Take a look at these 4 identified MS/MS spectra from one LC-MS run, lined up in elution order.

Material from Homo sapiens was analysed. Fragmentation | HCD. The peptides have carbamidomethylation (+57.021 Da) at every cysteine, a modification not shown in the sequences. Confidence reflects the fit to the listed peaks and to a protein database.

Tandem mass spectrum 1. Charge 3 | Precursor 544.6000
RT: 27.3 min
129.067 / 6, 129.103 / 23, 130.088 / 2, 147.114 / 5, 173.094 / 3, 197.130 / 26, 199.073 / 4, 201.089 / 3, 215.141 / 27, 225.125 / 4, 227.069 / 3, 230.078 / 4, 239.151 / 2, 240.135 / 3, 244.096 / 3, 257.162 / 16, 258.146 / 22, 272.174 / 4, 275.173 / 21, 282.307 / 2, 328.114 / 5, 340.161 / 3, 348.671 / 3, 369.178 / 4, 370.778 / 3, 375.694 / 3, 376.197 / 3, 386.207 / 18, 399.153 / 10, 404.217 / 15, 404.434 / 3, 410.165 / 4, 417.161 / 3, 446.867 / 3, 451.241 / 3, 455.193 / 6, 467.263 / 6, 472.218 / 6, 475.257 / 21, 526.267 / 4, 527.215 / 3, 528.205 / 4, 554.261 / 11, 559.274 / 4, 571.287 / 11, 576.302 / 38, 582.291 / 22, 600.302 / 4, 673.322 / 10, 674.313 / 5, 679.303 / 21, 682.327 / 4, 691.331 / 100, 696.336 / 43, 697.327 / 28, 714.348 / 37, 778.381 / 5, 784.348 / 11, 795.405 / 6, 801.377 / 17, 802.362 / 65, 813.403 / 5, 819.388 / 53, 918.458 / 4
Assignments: 691.33 y6, 802.36 y7-NH3, 819.39 y7, 696.34 b6-H2O, 576.30 y5, 714.35 b6, 697.33 b6-NH3, 215.14 a2, 129.10 y1-H2O, 258.15 y2-NH3, 582.29 b5-H2O, 475.26 y4, 275.17 y2, 386.21 y3-H2O, 801.38 y7-H2O, 257.16 y2-H2O, 404.22 y3, 673.32 y6-H2O, 472.22 int. KNDN, 795.41 b7-H2O, 467.26 b4-H2O, 147.11 y1, 230.08 int. ND, 918.46 y8, 225.13 b2-H2O, 559.27 y5-NH3, 600.30 b5, 244.10 int. QD, 417.16 int. DTAE, 201.09 int. AE, 173.09 int. TA, 348.67 b6-H2O^2+, 130.09 y1-NH3
Peptide call: EIKNDNVQDTAEQK
Reliability: firm
Mods: none; Elemental formula: C66H110N20O28; Calculated monoisotopic mass: 1630.7798 Da; Matched intensity: 78%; Observed mass: 1630.778 Da

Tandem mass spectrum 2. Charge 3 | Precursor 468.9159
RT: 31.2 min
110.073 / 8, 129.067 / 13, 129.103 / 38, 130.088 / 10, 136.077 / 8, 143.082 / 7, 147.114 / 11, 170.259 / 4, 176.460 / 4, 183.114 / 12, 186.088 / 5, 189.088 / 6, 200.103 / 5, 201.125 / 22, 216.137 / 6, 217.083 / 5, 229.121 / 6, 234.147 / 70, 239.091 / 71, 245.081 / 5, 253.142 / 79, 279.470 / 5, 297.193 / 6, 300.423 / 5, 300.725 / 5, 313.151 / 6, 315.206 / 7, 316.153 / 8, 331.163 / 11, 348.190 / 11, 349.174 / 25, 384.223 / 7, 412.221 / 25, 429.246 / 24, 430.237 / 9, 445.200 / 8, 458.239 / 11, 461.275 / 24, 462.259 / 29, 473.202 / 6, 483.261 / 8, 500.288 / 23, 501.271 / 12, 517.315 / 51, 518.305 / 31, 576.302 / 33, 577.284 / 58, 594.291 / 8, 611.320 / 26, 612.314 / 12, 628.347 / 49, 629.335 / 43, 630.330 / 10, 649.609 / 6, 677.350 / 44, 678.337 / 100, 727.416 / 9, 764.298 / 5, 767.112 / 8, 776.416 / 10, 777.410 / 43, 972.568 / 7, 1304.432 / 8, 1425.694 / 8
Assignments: 678.34 y6, 234.15 y2, 577.28 y5, 628.35 b6, 777.41 y7, 129.10 y1-H2O, 462.26 y4, 611.32 b6-NH3, 349.17 y3, 412.22 b4-NH3, 429.25 b4, 500.29 b5, 201.13 int. VT, 183.11 int. VT-H2O, 147.11 y1, 331.16 y3-H2O, 130.09 y1-NH3, 727.42 b7, 445.20 int. TDIN[+0.9840], 316.15 int. VTD, 483.26 b5-NH3, 315.21 b3, 297.19 b3-H2O, 229.12 int. DI, 216.14 b2, 189.09 int. TD-CO, 217.08 int. TD, 200.10 int. AQ, 186.09 int. NA
Peptide call: KSVNAQVTDIN[+0.9840]SK
Reliability: firm
Mods: deamidation on N11; Elemental formula: C58H101N17O23; Calculated monoisotopic mass: 1403.7256 Da; Matched intensity: 53%; Observed mass: 1403.726 Da

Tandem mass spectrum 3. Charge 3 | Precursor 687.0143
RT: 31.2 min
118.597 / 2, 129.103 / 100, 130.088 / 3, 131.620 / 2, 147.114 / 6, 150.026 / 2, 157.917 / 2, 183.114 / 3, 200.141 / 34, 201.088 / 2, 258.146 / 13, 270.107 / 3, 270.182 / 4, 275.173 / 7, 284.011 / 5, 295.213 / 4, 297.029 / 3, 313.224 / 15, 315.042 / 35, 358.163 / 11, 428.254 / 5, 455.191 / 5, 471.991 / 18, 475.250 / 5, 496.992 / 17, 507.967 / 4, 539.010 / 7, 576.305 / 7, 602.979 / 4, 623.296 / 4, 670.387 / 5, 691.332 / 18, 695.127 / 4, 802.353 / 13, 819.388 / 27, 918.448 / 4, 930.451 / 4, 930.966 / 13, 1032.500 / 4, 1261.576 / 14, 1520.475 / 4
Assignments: 129.10 y1-H2O, 200.14 b2, 819.39 y7, 691.33 y6, 313.22 b3, 1261.58 y11, 258.15 y2-NH3, 802.35 y7-NH3, 358.16 int. IDE, 576.31 y5, 275.17 y2, 147.11 y1, 670.39 b6, 475.25 y4, 428.25 b4, 930.45 y16^2+, 1032.50 y9, 918.45 y8, 295.21 b3-H2O, 183.11 b2-NH3, 130.09 y1-NH3, 201.09 int. AE
Peptide call: AKIDEIKNDNVQDTAEQK
Reliability: firm
Mods: none; Elemental formula: C85H143N25O34; Calculated monoisotopic mass: 2058.0229 Da; Matched intensity: 69%; Observed mass: 2058.021 Da

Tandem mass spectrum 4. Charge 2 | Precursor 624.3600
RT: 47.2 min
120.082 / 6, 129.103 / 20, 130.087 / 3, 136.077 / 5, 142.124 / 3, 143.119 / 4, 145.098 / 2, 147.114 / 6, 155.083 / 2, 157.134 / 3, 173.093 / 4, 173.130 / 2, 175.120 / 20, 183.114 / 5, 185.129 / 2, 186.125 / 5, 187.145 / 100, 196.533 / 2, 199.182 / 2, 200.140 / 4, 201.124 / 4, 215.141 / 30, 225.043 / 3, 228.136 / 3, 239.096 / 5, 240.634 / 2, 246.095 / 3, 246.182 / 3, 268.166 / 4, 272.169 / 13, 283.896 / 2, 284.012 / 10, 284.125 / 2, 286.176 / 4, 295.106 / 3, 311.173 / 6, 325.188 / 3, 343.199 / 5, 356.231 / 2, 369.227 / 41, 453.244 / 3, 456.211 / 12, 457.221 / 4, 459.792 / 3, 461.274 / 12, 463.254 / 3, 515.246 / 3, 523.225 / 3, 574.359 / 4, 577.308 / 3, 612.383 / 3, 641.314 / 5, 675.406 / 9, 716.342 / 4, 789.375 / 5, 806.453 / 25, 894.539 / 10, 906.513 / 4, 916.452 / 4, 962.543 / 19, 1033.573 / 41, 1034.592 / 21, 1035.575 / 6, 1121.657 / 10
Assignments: 187.15 a2, 1033.57 y10, 215.14 b2, 806.45 y7, 129.10 y1-H2O, 962.54 y9, 461.27 y4, 675.41 y6, 147.11 y1, 183.11 int. LS-H2O, 343.20 b4, 201.12 int. LS, 200.14 int. QV-CO, 286.18 b3, 268.17 b3-H2O, 574.36 y5, 246.18 y2, 228.14 int. QV, 130.09 y1-NH3, 325.19 b4-H2O, 157.13 int. IA-CO, 356.23 y3-H2O, 173.13 int. LS-CO, 185.13 int. IA
Peptide call: TIAGVMTLSQVK
Reliability: good
Mods: none; Elemental formula: C54H98N14O17S; Calculated monoisotopic mass: 1246.6955 Da; Matched intensity: 55%; Observed mass: 1246.705 Da